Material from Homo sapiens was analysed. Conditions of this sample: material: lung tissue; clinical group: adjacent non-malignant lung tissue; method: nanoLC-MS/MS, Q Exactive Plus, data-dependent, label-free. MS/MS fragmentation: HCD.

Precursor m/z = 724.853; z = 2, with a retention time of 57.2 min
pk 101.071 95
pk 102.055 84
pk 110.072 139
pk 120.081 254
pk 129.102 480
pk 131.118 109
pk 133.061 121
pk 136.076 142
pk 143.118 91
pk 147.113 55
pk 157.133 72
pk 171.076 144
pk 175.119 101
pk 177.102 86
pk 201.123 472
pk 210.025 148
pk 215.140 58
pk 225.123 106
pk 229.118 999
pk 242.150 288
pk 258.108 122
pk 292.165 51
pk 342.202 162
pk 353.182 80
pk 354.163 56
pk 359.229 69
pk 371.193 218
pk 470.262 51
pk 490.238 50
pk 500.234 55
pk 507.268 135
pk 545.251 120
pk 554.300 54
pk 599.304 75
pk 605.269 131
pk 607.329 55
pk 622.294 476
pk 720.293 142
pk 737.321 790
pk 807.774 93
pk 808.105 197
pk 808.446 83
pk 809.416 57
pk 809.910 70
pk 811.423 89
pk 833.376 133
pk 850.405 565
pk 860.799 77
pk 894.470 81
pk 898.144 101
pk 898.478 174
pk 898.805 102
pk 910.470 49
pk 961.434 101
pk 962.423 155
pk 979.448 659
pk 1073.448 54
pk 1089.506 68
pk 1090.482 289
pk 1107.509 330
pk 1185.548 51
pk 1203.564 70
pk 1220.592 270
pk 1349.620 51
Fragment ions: 101.071 Q immonium | 102.055 E immonium | 120.081 F immonium | 133.061 y(1) | 201.123 a(2) | 229.118 b(2) | 242.150 internal-LQ | 258.108 internal-QE | 342.202 b(3) | 353.182 internal-ELQ-H2O | 371.193 internal-ELQ | 470.262 b(4) | 490.238 y(4)-NH3 | 500.234 internal-ELQE | 507.268 y(4) | 545.251 y(9)-H2O++ | 599.304 b(5) | 605.269 y(5)-NH3 | 622.294 y(5) | 720.293 y(6)-NH3 | 737.321 y(6) | 833.376 y(7)-NH3 | 850.405 y(7) | 961.434 y(8)-H2O | 962.423 y(8)-NH3 | 979.448 y(8) | 1089.506 y(9)-H2O | 1090.482 y(9)-NH3 | 1107.509 y(9) | 1203.564 y(10)-NH3 | 1220.592 y(10)
Candidate: VELQELN(deam)DRFAN, probability 99%
Calculated mass: 1447.6943 Da; Measured neutral mass: 1447.691 Da; Order taken from the database: V1-E2, R9-A11